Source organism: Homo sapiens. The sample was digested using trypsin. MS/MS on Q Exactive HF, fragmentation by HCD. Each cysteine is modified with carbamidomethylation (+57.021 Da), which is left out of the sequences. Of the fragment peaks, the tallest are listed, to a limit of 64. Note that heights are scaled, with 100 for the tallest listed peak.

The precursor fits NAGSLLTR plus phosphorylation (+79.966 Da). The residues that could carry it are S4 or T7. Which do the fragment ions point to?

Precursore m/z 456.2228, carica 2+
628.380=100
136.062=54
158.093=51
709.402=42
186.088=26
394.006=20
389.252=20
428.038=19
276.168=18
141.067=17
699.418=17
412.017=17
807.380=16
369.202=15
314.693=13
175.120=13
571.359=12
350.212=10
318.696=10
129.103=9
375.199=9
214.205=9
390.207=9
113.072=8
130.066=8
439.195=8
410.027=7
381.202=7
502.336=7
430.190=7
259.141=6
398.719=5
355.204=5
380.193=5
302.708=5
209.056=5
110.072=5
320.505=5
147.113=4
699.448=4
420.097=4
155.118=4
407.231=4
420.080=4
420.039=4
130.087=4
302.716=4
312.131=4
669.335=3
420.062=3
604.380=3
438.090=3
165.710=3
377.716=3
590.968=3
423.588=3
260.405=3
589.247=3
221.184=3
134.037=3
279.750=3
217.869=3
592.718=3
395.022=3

S4, not T7, is consistent with y_2 at 276.168, y_3 at 389.252 and y_4 at 502.336. The residue carrying it is S4: NAGS[+79.9663]LLTR.

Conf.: near certain, 99%
Annotated peaks:
* 628.380 = y_6-H3PO4
* 158.093 = a_2
* 186.088 = b_2
* 389.252 = y_3
* 276.168 = y_2
* 699.418 = y_7-H3PO4
* 314.693 = y_6-H3PO4++
* 175.120 = y_1
* 571.359 = y_5-H3PO4
* 350.212 = y_7-H3PO4++
* 502.336 = y_4
* 259.141 = y_2-NH3
* 407.231 = prec-H3PO4++
* 312.131 = b_4-H3PO4
* 669.335 = y_5